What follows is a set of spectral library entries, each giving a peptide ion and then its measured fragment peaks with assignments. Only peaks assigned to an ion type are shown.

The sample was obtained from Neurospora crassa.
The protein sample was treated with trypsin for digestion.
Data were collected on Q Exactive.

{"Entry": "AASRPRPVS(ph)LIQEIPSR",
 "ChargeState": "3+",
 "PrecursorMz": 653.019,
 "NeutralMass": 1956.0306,
 "mzs": [101.071, 102.056, 112.087, 115.087, 143.082, 158.093, 175.119, 212.103, 228.135, 320.187, 342.177, 359.205, 452.760, 472.289, 509.299, 601.332, 620.360, 694.396, 729.393, 737.427, 842.468],
 "intensities": [0.082, 0.116, 0.082, 0.104, 0.077, 0.061, 0.355, 0.169, 0.087, 0.071, 0.114, 0.150, 0.182, 0.149, 0.064, 0.112, 1.000, 0.176, 0.145, 0.059, 0.089],
 "ion": ["Q immonium", "E immonium", "R-NH3 immonium", "a2", "b2", "y1-NH3", "y1", "b3-H2O", "y4-NH3++", "b6++", "y3-NH3", "y3", "b9-H3PO4++", "y4", "b10-H3PO4++", "y5", "p-H3PO4+++", "b13-H3PO4++", "y6", "y13-H3PO4++", "y7"]}
Estimated probability: 0.85
Competing matches: AAS(ph)RPRPVSLIQEIPSR (confidence 0.10)